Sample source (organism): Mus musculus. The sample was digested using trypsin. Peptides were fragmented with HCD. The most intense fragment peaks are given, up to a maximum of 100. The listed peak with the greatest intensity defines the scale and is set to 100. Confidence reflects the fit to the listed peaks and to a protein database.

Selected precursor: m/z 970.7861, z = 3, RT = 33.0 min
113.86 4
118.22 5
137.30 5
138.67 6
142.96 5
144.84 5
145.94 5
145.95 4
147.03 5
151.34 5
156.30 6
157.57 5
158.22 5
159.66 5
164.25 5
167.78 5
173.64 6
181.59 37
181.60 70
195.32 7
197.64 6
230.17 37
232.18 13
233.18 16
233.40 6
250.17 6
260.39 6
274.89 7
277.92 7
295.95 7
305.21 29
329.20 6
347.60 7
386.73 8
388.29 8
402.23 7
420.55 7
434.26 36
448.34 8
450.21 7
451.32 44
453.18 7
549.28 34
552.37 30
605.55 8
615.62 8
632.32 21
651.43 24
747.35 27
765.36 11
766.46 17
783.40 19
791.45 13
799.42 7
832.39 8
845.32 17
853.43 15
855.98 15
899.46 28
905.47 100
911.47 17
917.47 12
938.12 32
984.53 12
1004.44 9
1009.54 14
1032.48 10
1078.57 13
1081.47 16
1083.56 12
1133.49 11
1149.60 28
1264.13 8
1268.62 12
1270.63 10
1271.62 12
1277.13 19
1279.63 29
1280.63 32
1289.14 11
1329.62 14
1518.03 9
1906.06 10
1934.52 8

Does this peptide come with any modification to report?
Yes. Present: a TMTpro tag on the N-terminus, phosphorylation on T3, a TMTpro tag on K8, phosphorylation on S10 and a TMTpro tag on K16.

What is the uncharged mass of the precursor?
The neutral mass is 2909.336 Da, from (m/z − 1.00728) × 3.

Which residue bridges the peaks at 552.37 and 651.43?
The two peaks differ by 99.06; this matches valine (V), residue mass 99.07.

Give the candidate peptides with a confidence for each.
[+304.2071]-EDT[+79.9663]DQEEK[+304.2071]AS[+79.9663]NEDVTK[+304.2071] (prob. 0.99)

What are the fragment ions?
{"451.32": "y1", "434.26": "b1", "549.28": "b2", "938.12": "p-H3PO4+++", "552.37": "y2", "305.21": "cleaved tag", "1149.60": "y8-H3PO4", "747.35": "b4-H3PO4", "651.43": "y3", "632.32": "b3-H3PO4", "783.40": "b8-H3PO4++", "766.46": "y4", "845.32": "b4", "1081.47": "b13-H3PO4++", "855.98": "y10-H3PO4++", "1009.54": "y6", "791.45": "y9-H3PO4++", "1078.57": "y7-H3PO4", "984.53": "y12-H3PO4++", "1133.49": "b7-H3PO4", "1004.44": "b6-H3PO4", "832.39": "b8++"}

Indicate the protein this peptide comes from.
PC4 and SFRS1-interacting protein (Psip1, Q99JF8), residues 120 to 135.